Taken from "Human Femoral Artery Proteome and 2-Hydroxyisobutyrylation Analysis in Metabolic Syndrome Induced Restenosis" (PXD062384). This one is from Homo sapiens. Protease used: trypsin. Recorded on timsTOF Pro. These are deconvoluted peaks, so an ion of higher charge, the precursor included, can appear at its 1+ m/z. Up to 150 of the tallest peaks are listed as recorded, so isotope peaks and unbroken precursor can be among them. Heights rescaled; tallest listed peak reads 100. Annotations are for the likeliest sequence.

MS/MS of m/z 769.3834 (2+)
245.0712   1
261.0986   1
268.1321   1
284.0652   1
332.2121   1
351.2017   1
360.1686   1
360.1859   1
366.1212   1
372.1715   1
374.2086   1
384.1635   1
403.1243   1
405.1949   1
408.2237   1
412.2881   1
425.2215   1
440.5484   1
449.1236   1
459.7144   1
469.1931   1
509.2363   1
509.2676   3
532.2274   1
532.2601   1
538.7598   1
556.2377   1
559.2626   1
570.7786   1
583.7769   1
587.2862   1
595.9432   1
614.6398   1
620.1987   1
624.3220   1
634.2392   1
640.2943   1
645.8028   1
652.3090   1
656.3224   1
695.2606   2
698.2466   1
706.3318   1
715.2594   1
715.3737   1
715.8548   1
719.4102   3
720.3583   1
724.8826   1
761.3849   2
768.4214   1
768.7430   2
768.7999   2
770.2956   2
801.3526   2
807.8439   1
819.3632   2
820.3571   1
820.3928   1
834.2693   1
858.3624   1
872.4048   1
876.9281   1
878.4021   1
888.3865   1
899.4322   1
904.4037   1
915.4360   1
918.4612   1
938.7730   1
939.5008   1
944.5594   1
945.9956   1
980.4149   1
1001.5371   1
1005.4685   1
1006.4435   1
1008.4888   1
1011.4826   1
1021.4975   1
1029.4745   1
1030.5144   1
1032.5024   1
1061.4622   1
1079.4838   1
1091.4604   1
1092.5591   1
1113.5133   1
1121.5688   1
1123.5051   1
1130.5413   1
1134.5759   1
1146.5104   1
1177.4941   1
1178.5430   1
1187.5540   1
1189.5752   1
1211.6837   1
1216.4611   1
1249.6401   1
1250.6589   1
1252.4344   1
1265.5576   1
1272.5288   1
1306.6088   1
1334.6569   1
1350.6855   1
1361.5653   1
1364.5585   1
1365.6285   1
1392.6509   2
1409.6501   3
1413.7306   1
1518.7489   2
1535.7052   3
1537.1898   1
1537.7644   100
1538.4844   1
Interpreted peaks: 351.2017 (y3 +FGK), 408.2237 (y4 +G), 509.2676 (y5 +T), 719.4102 (y7 +PI), 1121.5688 (y10 +C[Carbamidomethyl]KN), 1249.6401 (y12 +AG), 1409.6501 (y13 +C[Carbamidomethyl]), 360.1686 (b3 +KC[Carbamidomethyl]A), 819.3632 (b7), 1029.4745 (b9 +PI), 1130.5413 (b10 +T), 1187.5540 (b11 +G), 1334.6569 (b12 +F), 1392.6509 (y13-NH3), 801.3526 (b7-H2O), 1011.4826 (b9-H2O), 1113.5133 (b10-NH3), 1537.7644 (parent)
Putative peptide: KC[Carbamidomethyl]AGC[Carbamidomethyl]KNPITGFGK - 0.90
Modified residues: carbamidomethylation on C2 and carbamidomethylation on C5
Error: -1.2 ppm
Intensity explained: 64%